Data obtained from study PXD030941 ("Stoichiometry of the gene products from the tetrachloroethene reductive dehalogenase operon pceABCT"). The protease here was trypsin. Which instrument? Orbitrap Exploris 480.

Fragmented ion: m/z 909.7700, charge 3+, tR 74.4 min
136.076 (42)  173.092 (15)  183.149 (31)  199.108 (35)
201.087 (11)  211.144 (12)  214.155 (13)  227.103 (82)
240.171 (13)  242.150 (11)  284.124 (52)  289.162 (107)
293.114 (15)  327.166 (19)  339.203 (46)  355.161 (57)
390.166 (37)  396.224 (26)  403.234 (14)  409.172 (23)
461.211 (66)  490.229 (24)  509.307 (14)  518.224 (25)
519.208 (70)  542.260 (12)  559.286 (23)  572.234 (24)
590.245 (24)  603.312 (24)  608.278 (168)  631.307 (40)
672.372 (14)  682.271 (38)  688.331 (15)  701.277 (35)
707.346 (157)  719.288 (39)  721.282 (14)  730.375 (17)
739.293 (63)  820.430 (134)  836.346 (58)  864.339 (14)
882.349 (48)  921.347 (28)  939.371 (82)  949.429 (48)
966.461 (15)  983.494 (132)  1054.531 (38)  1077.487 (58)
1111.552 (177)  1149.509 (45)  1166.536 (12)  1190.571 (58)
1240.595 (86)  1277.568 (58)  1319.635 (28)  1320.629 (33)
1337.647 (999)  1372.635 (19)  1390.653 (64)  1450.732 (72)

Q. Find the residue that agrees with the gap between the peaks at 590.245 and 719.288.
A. The observed gap, 129.043, agrees with the residue mass of glutamate (E), 129.043.

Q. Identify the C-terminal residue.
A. Arginine, i.e. R.

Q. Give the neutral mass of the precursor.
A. It is 2726.288 Da, since (m/z − 1.00728) × 3 gives that value.

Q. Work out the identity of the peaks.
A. 136.076: imm(Y), 173.092: a2, 183.149: internal PI-CO, 199.108: internal PE-CO, 201.087: b2, 211.144: internal PI, 214.155: internal IQ-CO, 227.103: internal PE, 242.150: internal IQ, 284.124: internal PEG, 289.162: y2, 293.114: internal EY, 339.203: internal PIQ, 355.161: internal PEGA, 390.166: internal PEY, 396.224: internal GPIQ, 409.172: b4-H2O, 461.211: y4, 518.224: internal PEGAY, 519.208: internal PEYE, 572.234: b5-H2O, 590.245: b5, 608.278: y5, 631.307: internal PEGAYL, 682.271: internal PEYEY, 701.277: b6-H2O, 707.346: y6, 719.288: b6, 739.293: internal PEYEYG, 820.430: y7, 864.339: b7-H2O, 882.349: b7, 939.371: b8, 966.461: y8-NH3, 983.494: y8, 1054.531: y9, 1111.552: y10, 1149.509: b10, 1240.595: y11, 1277.568: b11, 1319.635: y12-H2O, 1320.629: y12-NH3, 1337.647: y12, 1372.635: b12-H2O, 1390.653: b12, 1450.732: y13

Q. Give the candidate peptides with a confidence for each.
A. EAPEYEYGPIQIPEGAYLVFGDNR - 99%

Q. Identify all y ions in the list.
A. y2, y4, y5, y6, y7, y8, y9, y10, y11, y12 and y13.